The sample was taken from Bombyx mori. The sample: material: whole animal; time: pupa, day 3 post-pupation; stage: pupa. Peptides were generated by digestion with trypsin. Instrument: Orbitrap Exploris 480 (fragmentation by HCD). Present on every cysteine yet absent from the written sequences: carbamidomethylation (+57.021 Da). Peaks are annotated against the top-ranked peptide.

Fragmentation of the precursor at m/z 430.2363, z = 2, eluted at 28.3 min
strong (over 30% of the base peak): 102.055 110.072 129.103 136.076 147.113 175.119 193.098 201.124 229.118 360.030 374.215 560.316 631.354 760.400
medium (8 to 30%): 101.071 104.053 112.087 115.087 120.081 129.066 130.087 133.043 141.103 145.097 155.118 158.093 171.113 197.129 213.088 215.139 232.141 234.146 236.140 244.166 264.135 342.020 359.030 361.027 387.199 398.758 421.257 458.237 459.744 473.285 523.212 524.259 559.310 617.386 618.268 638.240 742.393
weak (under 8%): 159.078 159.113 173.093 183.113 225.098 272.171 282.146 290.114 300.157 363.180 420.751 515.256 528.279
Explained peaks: 175.119 is y1+ +R | 374.215 is y4+ +GAA | 473.285 is y5+ +V | 560.316 is y6+ +S | 631.354 is y7+ +A | 760.400 is y8+ +E | 229.118 is b2+ +VE | 300.157 is b3+ +A | 158.093 is y1-NH3+ | 742.393 is y8-H2O+ | 282.146 is b3-H2O+ | 201.124 is a2+ | 102.055 is E immonium | 112.087 is R-NH3 immonium
Best hit: VEASVGAAR [99%]
Monoisotopic mass: 858.4559 Da; Mass error: +2.5 ppm; Share of listed intensity explained: 37%; Bonds covered: 6 of 8; Protein's organism: Bombyx mori; Stretches of unproven order: G6-A8